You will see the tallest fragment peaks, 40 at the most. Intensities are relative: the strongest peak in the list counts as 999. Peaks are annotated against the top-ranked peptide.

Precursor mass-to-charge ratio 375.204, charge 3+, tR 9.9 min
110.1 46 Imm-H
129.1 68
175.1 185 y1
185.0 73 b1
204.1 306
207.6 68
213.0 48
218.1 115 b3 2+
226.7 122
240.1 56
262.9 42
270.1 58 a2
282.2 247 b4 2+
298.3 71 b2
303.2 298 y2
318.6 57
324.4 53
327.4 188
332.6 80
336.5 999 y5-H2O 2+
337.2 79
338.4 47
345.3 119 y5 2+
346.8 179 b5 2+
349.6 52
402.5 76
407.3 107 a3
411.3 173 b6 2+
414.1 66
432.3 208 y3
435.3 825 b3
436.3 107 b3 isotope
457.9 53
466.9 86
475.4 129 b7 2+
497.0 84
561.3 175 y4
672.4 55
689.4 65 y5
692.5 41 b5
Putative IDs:
1. (+27.99)-RIHQEEKR | fairly high
Mods: formylation on the N-terminus; Calculated monoisotopic mass: 1122.5894 Da; Bonds covered: 7 of 7; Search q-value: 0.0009; Protein: Septin-8 (Septin8, B0BNF1); Position in protein: 375-382; Measured neutral mass: 1122.590 Da; Order not shown by the fragments: none

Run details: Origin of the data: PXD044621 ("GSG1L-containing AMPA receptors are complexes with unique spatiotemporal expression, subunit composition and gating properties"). Sampled organism(s): Rattus norvegicus. Conditions of this sample: material: brain membranes; extract: affinity purified protein complexes, in-gel tryptic digest. Digest: trypsin. Acquisition instrument: LTQ Orbitrap Elite. The fragment scans are low resolution (about ±0.5 m/z).